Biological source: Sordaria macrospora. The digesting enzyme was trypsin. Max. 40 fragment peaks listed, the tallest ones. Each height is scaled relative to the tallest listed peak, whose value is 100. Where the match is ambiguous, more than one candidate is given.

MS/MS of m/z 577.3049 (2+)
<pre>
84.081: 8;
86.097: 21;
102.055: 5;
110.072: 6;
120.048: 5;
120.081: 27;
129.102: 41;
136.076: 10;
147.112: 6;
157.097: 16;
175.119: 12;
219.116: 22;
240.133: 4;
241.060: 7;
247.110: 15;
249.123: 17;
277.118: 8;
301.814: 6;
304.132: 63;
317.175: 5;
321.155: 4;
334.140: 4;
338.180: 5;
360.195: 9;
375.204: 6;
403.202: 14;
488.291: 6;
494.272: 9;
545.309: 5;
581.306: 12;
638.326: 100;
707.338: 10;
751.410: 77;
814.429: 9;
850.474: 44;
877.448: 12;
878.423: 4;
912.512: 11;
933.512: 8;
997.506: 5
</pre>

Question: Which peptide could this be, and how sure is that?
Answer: GVM[+15.9949]VLGSGVYR, probability 99%

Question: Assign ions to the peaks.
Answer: 86.097 -> imm(L/I); 129.102 -> a2+; 136.076 -> imm(Y); 157.097 -> b2+; 175.119 -> y1+; 219.116 -> internal VM[+15.9949]-CO; 240.133 -> b3-CH4SO+; 247.110 -> internal VM[+15.9949]; 304.132 -> b3+; 321.155 -> y2-NH3+; 338.180 -> y2+; 360.195 -> internal M[+15.9949]VL; 375.204 -> a4+; 403.202 -> b4+; 494.272 -> y4+; 545.309 -> parent-CH4SO++; 581.306 -> y5+; 638.326 -> y6+; 751.410 -> y7+; 850.474 -> y8+; 933.512 -> y9-CH4SO+; 997.506 -> y9+

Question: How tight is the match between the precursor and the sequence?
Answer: The theoretical m/z is 577.3053, which gives an error of -0.8 ppm.

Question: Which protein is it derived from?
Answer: Pyrimidine-specific carbamoyl phosphate synthase-aspartate carbamoyl transferase (SMACR_00930, A0A8S8ZWV7), residues 984 to 994.

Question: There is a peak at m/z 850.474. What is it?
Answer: The signal at m/z 850.474 corresponds to y8+, namely the last 8 residues (VLGSGVYR), charge 1+.

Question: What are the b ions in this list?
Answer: b2, b3 and b4.